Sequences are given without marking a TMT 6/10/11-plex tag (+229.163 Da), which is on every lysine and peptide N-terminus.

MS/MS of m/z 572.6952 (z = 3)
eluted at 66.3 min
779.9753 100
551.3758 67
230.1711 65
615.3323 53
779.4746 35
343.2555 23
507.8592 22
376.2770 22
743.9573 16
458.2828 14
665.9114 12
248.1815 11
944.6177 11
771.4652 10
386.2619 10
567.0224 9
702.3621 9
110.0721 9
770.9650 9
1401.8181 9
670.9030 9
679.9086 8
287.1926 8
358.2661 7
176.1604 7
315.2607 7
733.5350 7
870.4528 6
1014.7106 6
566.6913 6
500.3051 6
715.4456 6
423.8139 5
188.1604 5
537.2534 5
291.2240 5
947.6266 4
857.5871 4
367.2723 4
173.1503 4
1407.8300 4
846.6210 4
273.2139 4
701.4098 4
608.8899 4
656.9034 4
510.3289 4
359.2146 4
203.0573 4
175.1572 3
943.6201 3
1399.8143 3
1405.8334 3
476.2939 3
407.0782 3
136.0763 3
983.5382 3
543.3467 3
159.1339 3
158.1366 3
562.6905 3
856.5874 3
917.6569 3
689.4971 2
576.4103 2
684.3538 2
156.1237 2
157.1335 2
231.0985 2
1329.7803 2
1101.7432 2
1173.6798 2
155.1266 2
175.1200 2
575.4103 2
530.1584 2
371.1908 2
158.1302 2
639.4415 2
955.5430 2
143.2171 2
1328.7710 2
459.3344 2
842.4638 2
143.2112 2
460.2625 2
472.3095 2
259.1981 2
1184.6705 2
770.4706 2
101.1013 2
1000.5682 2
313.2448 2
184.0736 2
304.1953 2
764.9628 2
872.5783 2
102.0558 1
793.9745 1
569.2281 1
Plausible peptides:
  GVNDSPALKK, probability 99%
Mods: only the fixed ones | Formula: C68[13C]12H137N16[15N]3O21 | Precursor mass error: +5.1 ppm | Bond coverage: 9 of 9 | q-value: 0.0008 | Residues the ladder does not order: none
Fragment annotation:
376.2770 → y1+
733.5350 → y2+
367.2723 → y2++
846.6210 → y3+
423.8139 → y3++
917.6569 → y4+
459.3344 → y4++
1014.7106 → y5+
507.8592 → y5++
1101.7432 → y6+
551.3758 → y6++
608.8899 → y7++
665.9114 → y8++
715.4456 → y9++
287.1926 → b1+
386.2619 → b2+
500.3051 → b3+
615.3323 → b4+
702.3621 → b5+
870.4528 → b7+
983.5382 → b8+
670.9030 → b9++
656.9034 → y8-H2O++
684.3538 → b5-H2O+
259.1981 → a1+
358.2661 → a2+
472.3095 → a3+
842.4638 → a7+
955.5430 → a8+
566.6913 → precursor-H2O+++
567.0224 → precursor-NH3+++
639.4415 → int(PALK)
230.1711 → intact tag

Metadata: The sample originates from Homo sapiens. Experimental condition: strain: SK-MEL-28; material: cultured cells; extract: MHC class I immunoprecipitated peptides. The proteins had been digested by trypsin. Precursors were fragmented using HCD; instrument: Q Exactive HF.